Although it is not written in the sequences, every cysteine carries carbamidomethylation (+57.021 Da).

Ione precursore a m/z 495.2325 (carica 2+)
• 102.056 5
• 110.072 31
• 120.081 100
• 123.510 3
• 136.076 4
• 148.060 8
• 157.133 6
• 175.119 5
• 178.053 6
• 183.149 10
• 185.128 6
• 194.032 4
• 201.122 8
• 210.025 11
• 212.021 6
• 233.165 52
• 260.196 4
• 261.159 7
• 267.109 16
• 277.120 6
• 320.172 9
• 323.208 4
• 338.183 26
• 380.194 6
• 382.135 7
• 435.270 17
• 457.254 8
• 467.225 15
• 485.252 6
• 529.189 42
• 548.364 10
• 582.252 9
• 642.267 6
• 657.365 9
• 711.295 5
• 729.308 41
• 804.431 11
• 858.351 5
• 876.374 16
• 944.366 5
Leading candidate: LFSLHEDE
Match confidence: high, 98%
Competing matches: -
Modified residues: none
Elemental formula: C44H64N10O16
Error: +0.3 ppm
Explained intensity: 73%
Precursor neutral mass: 988.450 Da
Fragment ions:
• 102.056 5 "Imm-E"
• 110.072 31 "Imm-H"
• 120.081 100 "Imm-F"
• 123.510 3 "none"
• 136.076 4 "none"
• 148.060 8 "y1"
• 157.133 6 "none"
• 175.119 5 "none"
• 178.053 6 "none"
• 183.149 10 "none"
• 185.128 6 "none"
• 194.032 4 "none"
• 201.122 8 "internal-SL"
• 210.025 11 "none"
• 212.021 6 "none"
• 233.165 52 "a2"
• 260.196 4 "none"
• 261.159 7 "b2"
• 267.109 16 "internal-HE"
• 277.120 6 "none"
• 320.172 9 "internal-SLH-H2O"
• 323.208 4 "none"
• 338.183 26 "internal-SLH"
• 380.194 6 "internal-LHE"
• 382.135 7 "internal-HED"
• 435.270 17 "none"
• 457.254 8 "none"
• 467.225 15 "internal-SLHE"
• 485.252 6 "internal-FSLH"
• 529.189 42 "y4"
• 548.364 10 "none"
• 582.252 9 "none"
• 642.267 6 "y5"
• 657.365 9 "none"
• 711.295 5 "y6-H2O"
• 729.308 41 "y6"
• 804.431 11 "none"
• 858.351 5 "none"
• 876.374 16 "y7"
• 944.366 5 "none"

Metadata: Protease for the digest: trypsin. Note that the data were acquired on Q Exactive with HCD fragmentation.